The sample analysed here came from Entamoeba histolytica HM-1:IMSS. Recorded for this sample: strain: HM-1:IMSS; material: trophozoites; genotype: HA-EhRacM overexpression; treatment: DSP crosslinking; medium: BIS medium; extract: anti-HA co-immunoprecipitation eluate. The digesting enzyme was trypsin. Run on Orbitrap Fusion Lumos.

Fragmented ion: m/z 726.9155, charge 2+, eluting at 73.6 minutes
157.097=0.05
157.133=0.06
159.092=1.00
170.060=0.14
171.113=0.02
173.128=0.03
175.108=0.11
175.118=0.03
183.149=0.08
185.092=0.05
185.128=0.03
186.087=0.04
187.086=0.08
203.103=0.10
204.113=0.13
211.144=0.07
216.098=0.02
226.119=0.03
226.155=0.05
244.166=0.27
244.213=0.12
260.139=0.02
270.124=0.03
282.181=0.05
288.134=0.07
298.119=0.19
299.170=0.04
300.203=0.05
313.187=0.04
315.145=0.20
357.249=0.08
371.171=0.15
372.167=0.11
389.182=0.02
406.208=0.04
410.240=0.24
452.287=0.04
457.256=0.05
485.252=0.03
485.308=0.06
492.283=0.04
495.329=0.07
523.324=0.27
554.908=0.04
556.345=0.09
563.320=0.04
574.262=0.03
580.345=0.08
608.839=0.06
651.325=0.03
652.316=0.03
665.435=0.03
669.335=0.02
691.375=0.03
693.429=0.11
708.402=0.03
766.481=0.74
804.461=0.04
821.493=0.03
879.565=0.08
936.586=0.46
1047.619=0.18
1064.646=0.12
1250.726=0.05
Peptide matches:
#1 TTWQGLPLAQLPK - 0.99
Modifications: none
Molecular formula: C68H109N17O18
Calculated mass: 1451.8136 Da
Mass error: +1.9 ppm
Intensity explained: 76%
Backbone bonds with an ion: 9 of 12
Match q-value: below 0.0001
Order not shown by the fragments: P7-L8, P12-K13
Peak annotations: int(LA-CO) (157.133), immonium W (159.092), int(GL) (171.113), a2+ (175.108), int(LP-CO) (183.149), b2-H2O+ (185.092), int(LA) (185.128), int(QG) (186.087), b2+ (203.103), int(LP) (211.144), y2-H2O+ (226.155), y2+ (244.166), int(TW-CO) (260.139), int(TW-H2O) (270.124), int(PLA) (282.181), int(TW) (288.134), int(QGL) (299.170), int(LAQ) (313.187), int(WQ) (315.145), y3+ (357.249), b3-H2O+ (371.171), int(WQG) (372.167), b3+ (389.182), int(PLAQ) (410.240), int(WQGL) (485.252), y4+ (485.308), int(PLAQL) (523.324), y5+ (556.345), b5+ (574.262), b6-H2O+ (669.335), y7+ (766.481), y8+ (879.565), y9+ (936.586), y10-NH3+ (1047.619), y10+ (1064.646), y11+ (1250.726)